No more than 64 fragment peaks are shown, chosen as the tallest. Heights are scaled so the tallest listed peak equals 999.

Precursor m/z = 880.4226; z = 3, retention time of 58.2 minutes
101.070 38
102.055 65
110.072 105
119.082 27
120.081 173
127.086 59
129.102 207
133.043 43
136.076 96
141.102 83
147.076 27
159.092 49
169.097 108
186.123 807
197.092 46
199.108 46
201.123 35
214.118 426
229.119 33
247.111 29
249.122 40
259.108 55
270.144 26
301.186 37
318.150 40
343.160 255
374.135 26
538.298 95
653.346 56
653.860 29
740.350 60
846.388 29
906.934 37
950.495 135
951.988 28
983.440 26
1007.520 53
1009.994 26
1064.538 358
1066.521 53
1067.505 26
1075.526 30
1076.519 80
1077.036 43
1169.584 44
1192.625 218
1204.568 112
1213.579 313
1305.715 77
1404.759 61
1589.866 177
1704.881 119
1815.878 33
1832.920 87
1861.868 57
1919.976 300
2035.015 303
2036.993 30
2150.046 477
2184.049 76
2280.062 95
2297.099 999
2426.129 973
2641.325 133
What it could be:
1. NVEFDDSQDNAVLKGGPLSDSYRL (very high)
Calculated mass: 2638.2511 Da | Matched intensity: 80% | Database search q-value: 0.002 | Order taken from the database: N1-V2, N10-A11, P17-L18, S19-D20, S21-L24
Annotated peaks:
538.298  y4
740.350  y6
950.495  y8
1007.520  y9
1064.538  y10
1192.625  y11
1305.715  y12
1404.759  y13
1589.866  y15
1704.881  y16
1832.920  y17
1919.976  y18
2035.015  y19
2150.046  y20
1075.526  y20²⁺
2297.099  y21
2426.129  y22
1213.579  y22²⁺
214.118  b2
343.160  b3
951.988  y18-NH3²⁺
1066.521  y20-H2O²⁺
2280.062  y21-NH3
1204.568  y22-H2O²⁺
197.092  b2-NH3
186.123  a2
201.123  internal LS
229.119  internal VE
101.070  immonium Q
102.055  immonium E
120.081  immonium F
136.076  immonium Y

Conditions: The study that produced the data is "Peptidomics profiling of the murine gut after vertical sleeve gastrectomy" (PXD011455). In terms of species, the sample is from Mus musculus. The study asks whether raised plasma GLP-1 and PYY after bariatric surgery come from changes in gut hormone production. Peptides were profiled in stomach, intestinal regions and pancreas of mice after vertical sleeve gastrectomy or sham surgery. The sample: extract: 80% acetonitrile supernatant, HLB solid phase extraction, reduced and alkylated peptides. The peptides under study were measured in the absence of a protease digestion step. Data acquired on Q Exactive.